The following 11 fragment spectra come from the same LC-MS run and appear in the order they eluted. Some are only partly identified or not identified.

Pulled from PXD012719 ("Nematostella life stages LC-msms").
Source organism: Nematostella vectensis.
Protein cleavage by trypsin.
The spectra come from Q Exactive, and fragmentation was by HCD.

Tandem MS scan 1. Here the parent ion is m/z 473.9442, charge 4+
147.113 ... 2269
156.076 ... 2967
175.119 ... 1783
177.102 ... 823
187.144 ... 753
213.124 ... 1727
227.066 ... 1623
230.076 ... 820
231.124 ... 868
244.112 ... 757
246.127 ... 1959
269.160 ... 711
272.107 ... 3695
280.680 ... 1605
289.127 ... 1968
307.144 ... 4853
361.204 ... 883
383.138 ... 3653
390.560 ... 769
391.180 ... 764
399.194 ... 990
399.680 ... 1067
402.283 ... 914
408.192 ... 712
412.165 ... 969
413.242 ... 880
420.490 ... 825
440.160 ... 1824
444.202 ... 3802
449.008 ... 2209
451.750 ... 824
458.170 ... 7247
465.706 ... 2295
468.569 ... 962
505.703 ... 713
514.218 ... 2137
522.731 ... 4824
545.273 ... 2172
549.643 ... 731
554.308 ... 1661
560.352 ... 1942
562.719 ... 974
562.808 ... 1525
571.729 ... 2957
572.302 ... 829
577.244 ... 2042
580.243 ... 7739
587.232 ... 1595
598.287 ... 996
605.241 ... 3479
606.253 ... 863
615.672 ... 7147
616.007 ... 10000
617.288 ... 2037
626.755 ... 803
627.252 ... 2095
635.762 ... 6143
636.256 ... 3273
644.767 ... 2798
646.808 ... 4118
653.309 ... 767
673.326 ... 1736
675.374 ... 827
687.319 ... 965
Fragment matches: 147.113: y1 | 307.144: y2 | 444.202: y3 | 572.302: y4 | 687.319: y5 | 408.192: y6(2+) | 465.706: y7(2+) | 522.731: y8(2+) | 580.243: y9(2+) | 644.767: y10(2+) | 272.107: b2 | 458.170: b4 | 605.241: b5 | 399.194: y6-H2O(2+) | 399.680: y6-NH3(2+) | 514.218: y8-NH3(2+) | 571.729: y9-NH3(2+) | 635.762: y10-H2O(2+) | 636.256: y10-NH3(2+) | 383.138: b3-H2O | 440.160: b4-H2O | 587.232: b5-H2O | 244.112: a2 | 577.244: a5 | 230.076: int DN
Sequences that fit:
- C[Pyro-carbamidomethyl]KEGFEDNDQDKHC[Carbamidomethyl]K (likely)

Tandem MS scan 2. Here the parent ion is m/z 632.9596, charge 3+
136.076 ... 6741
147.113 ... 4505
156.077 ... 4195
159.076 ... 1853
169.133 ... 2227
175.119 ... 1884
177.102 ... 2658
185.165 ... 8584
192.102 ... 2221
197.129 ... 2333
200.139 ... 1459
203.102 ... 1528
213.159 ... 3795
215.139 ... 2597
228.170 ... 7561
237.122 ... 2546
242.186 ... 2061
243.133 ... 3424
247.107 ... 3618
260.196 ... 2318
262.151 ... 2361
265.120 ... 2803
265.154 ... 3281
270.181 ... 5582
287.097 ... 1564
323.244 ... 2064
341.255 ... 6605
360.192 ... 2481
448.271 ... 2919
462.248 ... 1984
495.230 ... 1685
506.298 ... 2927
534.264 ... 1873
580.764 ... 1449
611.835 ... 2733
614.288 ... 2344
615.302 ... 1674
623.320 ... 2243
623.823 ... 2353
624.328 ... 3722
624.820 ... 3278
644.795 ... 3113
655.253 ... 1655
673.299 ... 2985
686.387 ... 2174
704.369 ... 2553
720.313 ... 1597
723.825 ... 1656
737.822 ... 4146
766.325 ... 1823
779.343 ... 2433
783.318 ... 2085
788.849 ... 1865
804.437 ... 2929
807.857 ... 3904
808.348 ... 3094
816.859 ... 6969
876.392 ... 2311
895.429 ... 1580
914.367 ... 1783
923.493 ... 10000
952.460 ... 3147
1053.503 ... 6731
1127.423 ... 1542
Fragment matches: 265.154: y2 | 265.120: b2 | 506.298: b4 | 580.764: b10(2+) | 644.795: b11(2+) | 673.299: b12(2+) | 737.822: b13(2+) | 816.859: b15(2+) | 534.264: y5-H2O | 720.313: y7-NH3 | 247.107: b2-H2O | 360.192: b3-H2O | 779.343: b14-H2O(2+) | 807.857: b15-H2O(2+) | 808.348: b15-NH3(2+) | 237.122: a2 | 136.076: imm(Y)
Sequences that fit:
- YTLKGDTDHEQGETGFV (very likely)

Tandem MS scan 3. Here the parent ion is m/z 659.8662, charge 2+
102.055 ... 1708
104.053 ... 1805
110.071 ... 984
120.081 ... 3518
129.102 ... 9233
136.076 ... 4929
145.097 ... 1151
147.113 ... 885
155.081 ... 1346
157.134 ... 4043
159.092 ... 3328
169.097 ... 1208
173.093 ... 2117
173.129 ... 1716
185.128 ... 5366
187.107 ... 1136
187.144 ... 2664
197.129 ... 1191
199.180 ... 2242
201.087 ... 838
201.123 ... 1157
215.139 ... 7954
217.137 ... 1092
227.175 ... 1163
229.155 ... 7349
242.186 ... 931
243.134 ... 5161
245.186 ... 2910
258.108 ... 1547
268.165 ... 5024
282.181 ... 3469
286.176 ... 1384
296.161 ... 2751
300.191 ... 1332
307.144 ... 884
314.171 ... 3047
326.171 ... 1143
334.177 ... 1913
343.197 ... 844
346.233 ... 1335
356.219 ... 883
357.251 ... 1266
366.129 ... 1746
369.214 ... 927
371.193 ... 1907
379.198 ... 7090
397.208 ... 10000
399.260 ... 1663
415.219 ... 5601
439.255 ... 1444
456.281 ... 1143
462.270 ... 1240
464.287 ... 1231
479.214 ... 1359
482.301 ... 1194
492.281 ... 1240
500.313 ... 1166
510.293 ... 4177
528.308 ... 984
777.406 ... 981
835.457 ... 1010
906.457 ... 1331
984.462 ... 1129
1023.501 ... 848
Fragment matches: 229.155: y2 | 357.251: y3 | 835.457: y7 | 185.128: b2 | 314.171: b3 | 371.193: b4 | 296.161: b3-H2O | 157.134: a2 | 286.176: a3 | 343.197: a4 | 258.108: int AEG | 334.177: int GLY | 366.129: int YSD | 479.214: int LYSD | 102.055: imm(E) | 136.076: imm(Y)
Sequences that fit:
- IAEGLYSDLKPL (near certain)

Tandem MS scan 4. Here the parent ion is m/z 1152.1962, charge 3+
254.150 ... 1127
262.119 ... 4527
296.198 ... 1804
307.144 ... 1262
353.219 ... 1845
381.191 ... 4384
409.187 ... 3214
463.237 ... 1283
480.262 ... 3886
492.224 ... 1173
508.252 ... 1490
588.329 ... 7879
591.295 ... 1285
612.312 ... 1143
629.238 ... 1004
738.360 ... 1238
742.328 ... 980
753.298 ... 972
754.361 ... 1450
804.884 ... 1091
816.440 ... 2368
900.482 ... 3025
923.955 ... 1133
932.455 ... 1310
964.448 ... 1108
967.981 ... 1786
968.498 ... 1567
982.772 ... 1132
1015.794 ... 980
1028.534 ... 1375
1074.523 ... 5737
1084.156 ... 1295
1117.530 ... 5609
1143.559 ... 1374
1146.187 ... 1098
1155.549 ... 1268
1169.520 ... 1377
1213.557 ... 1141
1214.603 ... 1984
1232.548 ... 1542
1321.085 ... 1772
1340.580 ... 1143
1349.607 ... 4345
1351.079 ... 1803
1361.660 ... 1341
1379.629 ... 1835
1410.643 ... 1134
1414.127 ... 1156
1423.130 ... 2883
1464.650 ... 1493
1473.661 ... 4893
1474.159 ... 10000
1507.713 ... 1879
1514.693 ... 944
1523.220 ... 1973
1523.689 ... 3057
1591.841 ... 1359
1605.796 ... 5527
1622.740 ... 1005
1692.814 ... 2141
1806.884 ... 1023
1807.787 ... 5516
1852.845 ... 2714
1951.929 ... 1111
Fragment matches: 588.329: y5 | 816.440: y7 | 1117.530: y10 | 1232.548: y11 | 1379.629: y12 | 1507.713: y13 | 754.361: y13(2+) | 1622.740: y14 | 1806.884: y16 | 967.981: y17(2+) | 1155.549: y20(2+) | 1321.085: y23(2+) | 1349.607: y24(2+) | 1423.130: y25(2+) | 1473.661: y26(2+) | 1523.220: y27(2+) | 262.119: b3 | 409.187: b4 | 508.252: b5 | 1340.580: y24-H2O(2+) | 1414.127: y25-H2O(2+) | 1464.650: y26-H2O(2+) | 1514.693: y27-NH3(2+) | 591.295: b6-H2O | 738.360: b7-H2O | 381.191: a4 | 480.262: a5 | 1146.187: precursor-NH3(3+) | 1474.159: y26(2+) isotope
Sequences that fit:
- GFGFVTFGSEDEMDKAIDKFDGEDLDGRPMK picked at isotope +1 (near certain)

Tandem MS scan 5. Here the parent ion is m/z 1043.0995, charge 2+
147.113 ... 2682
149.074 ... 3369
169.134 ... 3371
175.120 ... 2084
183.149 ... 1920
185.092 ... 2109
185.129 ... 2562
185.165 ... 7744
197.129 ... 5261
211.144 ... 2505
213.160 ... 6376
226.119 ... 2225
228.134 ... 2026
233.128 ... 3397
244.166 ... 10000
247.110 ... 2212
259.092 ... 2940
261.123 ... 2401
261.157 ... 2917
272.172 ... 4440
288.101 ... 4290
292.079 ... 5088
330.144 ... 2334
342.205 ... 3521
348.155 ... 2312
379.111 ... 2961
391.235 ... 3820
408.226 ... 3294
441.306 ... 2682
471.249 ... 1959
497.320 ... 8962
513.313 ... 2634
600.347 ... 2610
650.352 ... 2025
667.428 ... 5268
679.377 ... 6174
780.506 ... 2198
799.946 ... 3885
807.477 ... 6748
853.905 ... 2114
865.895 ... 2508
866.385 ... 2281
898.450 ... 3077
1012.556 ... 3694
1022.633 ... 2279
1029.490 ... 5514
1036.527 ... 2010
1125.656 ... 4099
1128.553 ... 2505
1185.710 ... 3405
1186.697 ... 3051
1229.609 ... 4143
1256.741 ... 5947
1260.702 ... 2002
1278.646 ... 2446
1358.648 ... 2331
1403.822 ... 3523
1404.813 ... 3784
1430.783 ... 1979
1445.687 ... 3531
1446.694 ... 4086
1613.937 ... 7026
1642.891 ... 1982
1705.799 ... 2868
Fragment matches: 175.120: y1 | 272.172: y2 | 497.320: y4 | 667.428: y6 | 780.506: y7 | 1022.633: y9 | 1185.710: y10 | 1256.741: y11 | 1403.822: y12 | 1613.937: y14 | 807.477: y14(2+) | 213.160: b2 | 342.205: b3 | 471.249: b4 | 185.165: a2 | 1404.813: y12 isotope
Sequences that fit:
- VIEEPLFAYELLGIPKPR picked at isotope +1 (near certain)

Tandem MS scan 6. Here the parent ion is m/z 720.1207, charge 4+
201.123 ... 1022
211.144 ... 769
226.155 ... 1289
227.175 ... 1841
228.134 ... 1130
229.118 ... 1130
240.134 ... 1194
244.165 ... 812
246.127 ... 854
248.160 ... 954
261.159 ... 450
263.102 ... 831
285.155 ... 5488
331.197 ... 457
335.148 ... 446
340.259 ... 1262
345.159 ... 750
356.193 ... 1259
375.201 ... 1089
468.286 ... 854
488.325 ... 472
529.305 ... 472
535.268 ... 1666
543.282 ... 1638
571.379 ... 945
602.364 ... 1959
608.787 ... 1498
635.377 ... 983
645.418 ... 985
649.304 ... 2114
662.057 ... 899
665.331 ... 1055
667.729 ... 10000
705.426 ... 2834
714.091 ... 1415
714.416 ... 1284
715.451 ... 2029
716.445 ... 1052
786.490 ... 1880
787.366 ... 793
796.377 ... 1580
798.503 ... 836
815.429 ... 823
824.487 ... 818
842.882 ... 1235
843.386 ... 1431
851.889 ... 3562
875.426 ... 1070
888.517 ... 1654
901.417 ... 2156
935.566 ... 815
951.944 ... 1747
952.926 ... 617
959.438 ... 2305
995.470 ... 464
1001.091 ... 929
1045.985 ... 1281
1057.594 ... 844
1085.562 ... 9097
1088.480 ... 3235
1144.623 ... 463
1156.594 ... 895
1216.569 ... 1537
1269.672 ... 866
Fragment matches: 335.148: y2 | 535.268: y4 | 649.304: y5 | 796.377: y6 | 959.438: y7 | 1088.480: y8 | 1216.569: y9 | 608.787: y9(2+) | 665.331: y10(2+) | 787.366: y12(2+) | 851.889: y13(2+) | 901.417: y14(2+) | 951.944: y15(2+) | 1045.985: y17(2+) | 488.325: b4 | 602.364: b6 | 715.451: b7 | 786.490: b8 | 842.882: y13-H2O(2+) | 843.386: y13-NH3(2+) | 1057.594: b11-H2O | 529.305: b11-H2O(2+) | 228.134: int GGL
Sequences that fit:
- KIFVGGLASTTVEEDIKEYFNSLC[Carbamidomethyl]R picked at isotope +1 (near certain)

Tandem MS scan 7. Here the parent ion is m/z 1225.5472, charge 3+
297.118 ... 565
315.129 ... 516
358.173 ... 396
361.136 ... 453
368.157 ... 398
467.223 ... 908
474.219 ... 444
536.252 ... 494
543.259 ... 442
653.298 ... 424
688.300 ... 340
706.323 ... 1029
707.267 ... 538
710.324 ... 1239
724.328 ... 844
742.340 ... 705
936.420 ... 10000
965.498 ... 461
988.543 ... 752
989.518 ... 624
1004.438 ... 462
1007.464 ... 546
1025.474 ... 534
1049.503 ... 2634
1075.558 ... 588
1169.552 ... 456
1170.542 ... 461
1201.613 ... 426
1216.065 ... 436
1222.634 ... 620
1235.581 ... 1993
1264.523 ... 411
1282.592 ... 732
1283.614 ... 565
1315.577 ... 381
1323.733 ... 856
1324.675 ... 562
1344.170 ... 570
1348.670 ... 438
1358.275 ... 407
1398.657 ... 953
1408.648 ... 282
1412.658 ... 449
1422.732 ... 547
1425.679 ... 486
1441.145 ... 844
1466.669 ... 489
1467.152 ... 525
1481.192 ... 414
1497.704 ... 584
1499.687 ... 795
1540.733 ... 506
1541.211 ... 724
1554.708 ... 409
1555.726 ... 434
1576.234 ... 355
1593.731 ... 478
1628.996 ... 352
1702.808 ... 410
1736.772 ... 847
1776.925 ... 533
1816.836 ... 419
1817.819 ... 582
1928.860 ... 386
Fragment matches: 467.223: y3 | 653.298: y4 | 710.324: y5 | 936.420: y7 | 1049.503: y8 | 1235.581: y9 | 1398.657: y10 | 1499.687: y11 | 1315.577: y22(2+) | 742.340: b7 | 1412.658: b14 | 724.328: b7-H2O | 1025.474: b10-H2O | 1466.669: b15-NH3
Sequences that fit:
- AFASTTYPGFPASNAFDGNEQTYWLPEGWYER picked at isotope +2 (toss-up)
- AFASTTYPGFPASNAFDGN[Deamidated]EQTYWLPEGWYER picked at isotope +1 (long shot)
A deamidated peptide is hard to tell from a heavier isotope of the unmodified one.

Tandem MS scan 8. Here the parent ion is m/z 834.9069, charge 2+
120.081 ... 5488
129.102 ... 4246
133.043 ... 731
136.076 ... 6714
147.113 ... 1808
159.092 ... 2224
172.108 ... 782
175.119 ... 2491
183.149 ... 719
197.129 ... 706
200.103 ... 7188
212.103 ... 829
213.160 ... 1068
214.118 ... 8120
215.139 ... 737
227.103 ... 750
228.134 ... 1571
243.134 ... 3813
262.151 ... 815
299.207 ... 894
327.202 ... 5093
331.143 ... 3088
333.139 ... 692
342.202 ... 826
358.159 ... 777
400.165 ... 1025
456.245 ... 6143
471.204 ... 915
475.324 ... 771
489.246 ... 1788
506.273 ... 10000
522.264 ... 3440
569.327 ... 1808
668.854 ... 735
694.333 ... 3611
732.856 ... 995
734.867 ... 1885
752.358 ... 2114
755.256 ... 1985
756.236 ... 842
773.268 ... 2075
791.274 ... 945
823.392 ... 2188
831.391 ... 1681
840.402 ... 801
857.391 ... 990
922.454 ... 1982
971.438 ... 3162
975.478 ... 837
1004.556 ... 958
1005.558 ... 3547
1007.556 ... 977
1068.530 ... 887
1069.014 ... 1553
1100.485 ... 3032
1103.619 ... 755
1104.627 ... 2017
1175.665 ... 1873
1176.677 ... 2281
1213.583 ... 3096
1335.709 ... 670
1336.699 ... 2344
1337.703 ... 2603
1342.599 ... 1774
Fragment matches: 175.119: y1 | 262.151: y2 | 506.273: y4 | 694.333: y6 | 857.391: y7 | 971.438: y8 | 1100.485: y9 | 1342.599: y11 | 214.118: b2 | 327.202: b3 | 456.245: b4 | 569.327: b5 | 975.478: b8 | 489.246: y4-NH3 | 299.207: a3 | 213.160: int VI | 215.139: int IE-CO | 243.134: int IE | 342.202: int VIE | 120.081: imm(F) | 136.076: imm(Y)
Sequences that fit:
- [Carbamyl]-AVIELENYGMPFSR (very likely)

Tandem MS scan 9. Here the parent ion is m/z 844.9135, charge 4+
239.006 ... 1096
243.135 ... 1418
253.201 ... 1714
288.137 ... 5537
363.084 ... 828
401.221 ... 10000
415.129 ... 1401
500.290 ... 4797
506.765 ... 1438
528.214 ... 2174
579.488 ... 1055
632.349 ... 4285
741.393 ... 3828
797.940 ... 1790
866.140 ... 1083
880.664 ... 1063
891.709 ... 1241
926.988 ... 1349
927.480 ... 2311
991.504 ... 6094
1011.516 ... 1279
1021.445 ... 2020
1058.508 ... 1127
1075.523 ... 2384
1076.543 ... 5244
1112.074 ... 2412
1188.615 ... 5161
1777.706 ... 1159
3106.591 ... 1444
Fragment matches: 741.393: y14(2+) | 797.940: y15(2+) | 926.988: y17(2+) | 991.504: y18(2+) | 1112.074: y21(2+) | 1021.445: b9
Sequences that fit:
- VSLTDFENDMAGIEEELAGMRPVSAVHDTLK picked at isotope +2 (toss-up)

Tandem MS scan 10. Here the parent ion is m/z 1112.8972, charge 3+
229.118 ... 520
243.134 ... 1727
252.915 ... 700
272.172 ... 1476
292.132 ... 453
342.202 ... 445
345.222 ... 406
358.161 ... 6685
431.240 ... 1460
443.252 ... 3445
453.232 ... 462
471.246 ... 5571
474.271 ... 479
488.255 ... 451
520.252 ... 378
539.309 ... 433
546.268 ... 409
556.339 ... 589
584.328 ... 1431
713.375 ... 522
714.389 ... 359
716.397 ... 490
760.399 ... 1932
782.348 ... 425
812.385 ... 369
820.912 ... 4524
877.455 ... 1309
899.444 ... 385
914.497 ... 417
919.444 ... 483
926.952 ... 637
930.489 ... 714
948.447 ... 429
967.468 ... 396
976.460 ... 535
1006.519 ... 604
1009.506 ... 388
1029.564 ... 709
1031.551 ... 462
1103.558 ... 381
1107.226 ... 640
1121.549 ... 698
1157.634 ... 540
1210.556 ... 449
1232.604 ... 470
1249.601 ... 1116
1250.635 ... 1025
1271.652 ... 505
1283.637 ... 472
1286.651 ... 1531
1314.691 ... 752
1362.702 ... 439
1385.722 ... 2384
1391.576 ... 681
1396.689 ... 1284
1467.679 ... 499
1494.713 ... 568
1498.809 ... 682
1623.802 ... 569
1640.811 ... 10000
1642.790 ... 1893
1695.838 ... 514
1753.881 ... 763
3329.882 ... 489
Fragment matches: 345.222: y3 | 474.271: y4 | 716.397: y6 | 930.489: y8 | 1029.564: y9 | 1157.634: y10 | 1286.651: y11 | 1385.722: y12 | 1498.809: y13 | 1467.679: b12 | 919.444: b15(2+) | 967.468: b16-NH3(2+)
Sequences that fit:
- ENPDHQQYVDQLKELLVEQVDVLEEGIR picked at isotope +1 (very likely)

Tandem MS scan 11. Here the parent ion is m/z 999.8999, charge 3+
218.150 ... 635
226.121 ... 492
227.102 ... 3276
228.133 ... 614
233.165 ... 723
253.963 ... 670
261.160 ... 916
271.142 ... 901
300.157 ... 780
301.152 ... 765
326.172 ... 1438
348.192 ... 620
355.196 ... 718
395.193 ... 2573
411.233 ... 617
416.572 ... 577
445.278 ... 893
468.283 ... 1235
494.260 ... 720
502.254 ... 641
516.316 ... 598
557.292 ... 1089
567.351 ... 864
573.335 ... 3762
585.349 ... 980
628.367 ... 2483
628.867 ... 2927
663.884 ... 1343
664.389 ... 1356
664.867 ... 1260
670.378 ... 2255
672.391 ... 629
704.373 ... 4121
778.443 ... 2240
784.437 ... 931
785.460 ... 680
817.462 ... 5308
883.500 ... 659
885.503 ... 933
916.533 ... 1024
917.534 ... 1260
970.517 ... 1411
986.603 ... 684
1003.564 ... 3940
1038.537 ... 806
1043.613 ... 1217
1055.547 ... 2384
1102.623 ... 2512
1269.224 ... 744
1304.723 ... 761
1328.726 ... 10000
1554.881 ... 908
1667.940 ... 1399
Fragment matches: 218.150: y2 | 445.278: y4 | 516.316: y5 | 573.335: y6 | 704.373: y7 | 817.462: y8 | 916.533: y9 | 1003.564: y10 | 1102.623: y11 | 1328.726: y13 | 664.867: y13(2+) | 672.391: b7 | 885.503: b9 | 628.367: b12(2+) | 663.884: b13(2+) | 1554.881: b15 | 1667.940: b16 | 355.196: b4-H2O | 468.283: b5-H2O | 567.351: b6-H2O | 227.102: int PE | 228.133: int NL | 300.157: int ALD | 301.152: int VSN | 326.172: int DLP | 628.867: b12(2+) isotope | 664.389: b13(2+) isotope | 917.534: y9 isotope
Sequences that fit:
- TGLTLVSNVIKEALDLPEVSVLMGANLAK picked at isotope +2 (near certain)